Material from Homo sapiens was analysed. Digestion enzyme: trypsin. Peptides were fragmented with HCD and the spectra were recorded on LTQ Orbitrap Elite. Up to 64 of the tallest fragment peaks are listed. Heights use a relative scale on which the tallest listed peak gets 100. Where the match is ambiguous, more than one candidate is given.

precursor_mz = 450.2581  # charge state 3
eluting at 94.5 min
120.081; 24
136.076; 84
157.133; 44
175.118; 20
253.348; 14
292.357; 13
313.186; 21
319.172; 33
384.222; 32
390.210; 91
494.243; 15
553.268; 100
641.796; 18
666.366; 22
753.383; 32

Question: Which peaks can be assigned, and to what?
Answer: y(5) = 553.27; y(4) = 390.21; Y immonium = 136.08; a(2) = 157.13; y(3) = 319.17; y(7) = 753.38; b(4) = 384.22; b(3) = 313.19; y(1) = 175.12

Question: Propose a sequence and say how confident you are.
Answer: AIQAVLSLYASGR 0.99

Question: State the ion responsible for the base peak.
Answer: Assignment for m/z 553.268: y(5), i.e. the last 5 residues (YASGR), charge 1+.

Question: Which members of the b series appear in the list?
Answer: b3 and b4.

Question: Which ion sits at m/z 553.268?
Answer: The signal at m/z 553.268 is annotated y(5): the last 5 residues (YASGR), charge 1+.

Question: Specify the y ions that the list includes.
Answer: y1, y3, y4, y5 and y7.